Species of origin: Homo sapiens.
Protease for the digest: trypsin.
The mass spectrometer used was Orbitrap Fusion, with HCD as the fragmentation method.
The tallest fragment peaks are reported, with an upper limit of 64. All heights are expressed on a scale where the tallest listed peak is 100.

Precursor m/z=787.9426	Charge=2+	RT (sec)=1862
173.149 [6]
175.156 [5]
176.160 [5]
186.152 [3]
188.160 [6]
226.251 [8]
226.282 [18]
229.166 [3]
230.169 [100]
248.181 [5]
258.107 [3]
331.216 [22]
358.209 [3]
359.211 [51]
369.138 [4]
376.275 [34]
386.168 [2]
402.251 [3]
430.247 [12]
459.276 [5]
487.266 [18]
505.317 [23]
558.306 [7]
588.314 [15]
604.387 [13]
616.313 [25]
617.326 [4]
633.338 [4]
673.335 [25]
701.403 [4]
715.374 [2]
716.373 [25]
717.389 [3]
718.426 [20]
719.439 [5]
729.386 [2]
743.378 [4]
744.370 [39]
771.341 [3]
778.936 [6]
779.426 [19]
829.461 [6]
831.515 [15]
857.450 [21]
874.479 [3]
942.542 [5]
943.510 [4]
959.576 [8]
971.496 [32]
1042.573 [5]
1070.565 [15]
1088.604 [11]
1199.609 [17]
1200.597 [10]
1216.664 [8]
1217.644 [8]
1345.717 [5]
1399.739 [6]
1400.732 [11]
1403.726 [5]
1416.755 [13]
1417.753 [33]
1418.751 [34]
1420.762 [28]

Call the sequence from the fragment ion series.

The precursor is at m/z 787.9426, its charge is 2+, and its neutral mass is 1573.871 Da.

Reading from the C-terminal end, the y series starts at water plus a proton (19.018):
y1 376.275: +357.257 = K(+229.16)
y2 505.317: +129.042 = E
y3 604.387: +99.070 = V
y4 718.426: +114.039 = N
y5 831.515: +113.089 = L/I
y6 959.576: +128.061 = Q
y7 1088.604: +129.028 = E
y8 1216.664: +128.060 = Q
Delta (MH+ - last y): 358.21 = E with the terminal +229.16

From a start of one proton (1.007), the b ions read from the N-terminal end:
b1 359.211: +358.204 = E with the terminal +229.16
b2 487.266: +128.055 = Q
b3 616.313: +129.047 = E
b4 744.370: +128.057 = Q
b5 857.450: +113.080 = L/I
b6 971.496: +114.046 = N
b7 1070.565: +99.069 = V
b8 1199.609: +129.044 = E
Last b -> MH+ - H2O (whole peptide): 357.26 = K(+229.16)

Peptide matched to the spectrum: [TMT6plex]-EQEQLNVEK[TMT6plex], computed mass 1573.872 Da. Caveat: nothing in these steps tells L from I.

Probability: 0.99
Peak labels:
intact tag	230.169
b1	359.211
b4	744.370
y1	376.275
b6	971.496
b3	616.313
a4	716.373
y2	505.317
a1	331.216
b5	857.450
y4	718.426
parent-17(2+)	779.426
b2	487.266
b8	1199.609
b7	1070.565
y5	831.515
a3	588.314
y3	604.387
y7	1088.604
y6	959.576
y8	1216.664
parent-18(2+)	778.936
a5	829.461
y6-17	942.542
a2	459.276
a7	1042.573
y4-17	701.403
int. QE	258.107
int. QEQ	386.168